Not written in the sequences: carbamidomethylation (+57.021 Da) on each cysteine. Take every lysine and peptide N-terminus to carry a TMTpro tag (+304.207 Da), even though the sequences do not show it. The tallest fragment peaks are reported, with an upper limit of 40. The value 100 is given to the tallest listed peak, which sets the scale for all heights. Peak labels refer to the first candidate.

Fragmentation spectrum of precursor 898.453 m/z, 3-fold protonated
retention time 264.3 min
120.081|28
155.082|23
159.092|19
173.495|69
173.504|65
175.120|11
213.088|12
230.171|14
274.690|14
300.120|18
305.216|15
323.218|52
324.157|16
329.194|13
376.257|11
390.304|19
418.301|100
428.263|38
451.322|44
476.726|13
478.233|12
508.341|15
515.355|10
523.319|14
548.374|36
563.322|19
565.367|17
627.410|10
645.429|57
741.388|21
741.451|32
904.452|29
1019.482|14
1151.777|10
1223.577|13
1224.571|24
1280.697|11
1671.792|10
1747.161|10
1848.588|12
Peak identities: 120.081 (immonium F); 175.120 (y1); 300.120 (internal PDS); 305.216 (tag ion); 324.157 (internal PPE); 329.194 (y3); 390.304 (a1); 418.301 (b1); 428.263 (y4); 478.233 (internal PPEPG); 515.355 (b2); 741.388 (y7); 741.451 (b4); 904.452 (y8); 1019.482 (y9); 1223.577 (y11)
Call: LPPEPGLPDSYGFDYPTDVGPR
Estimated confidence: good
Cleavages seen: 10 of 21
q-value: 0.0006
Measured neutral mass: 2692.337 Da
Order taken from the database: P3-E4, P5-Y11, G12-F13, P16-D18, G20-P21

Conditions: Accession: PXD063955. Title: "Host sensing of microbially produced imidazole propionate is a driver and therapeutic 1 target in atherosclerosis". Species: Mus musculus. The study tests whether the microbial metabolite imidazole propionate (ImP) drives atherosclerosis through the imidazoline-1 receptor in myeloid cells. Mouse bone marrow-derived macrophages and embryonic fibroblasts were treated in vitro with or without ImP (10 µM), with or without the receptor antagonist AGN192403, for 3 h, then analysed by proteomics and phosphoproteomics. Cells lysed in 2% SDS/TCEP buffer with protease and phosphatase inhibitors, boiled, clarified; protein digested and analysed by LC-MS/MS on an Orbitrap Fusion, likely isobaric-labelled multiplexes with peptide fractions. The proteins were cleaved with trypsin. Spectra from Orbitrap Fusion, fragmentation method HCD.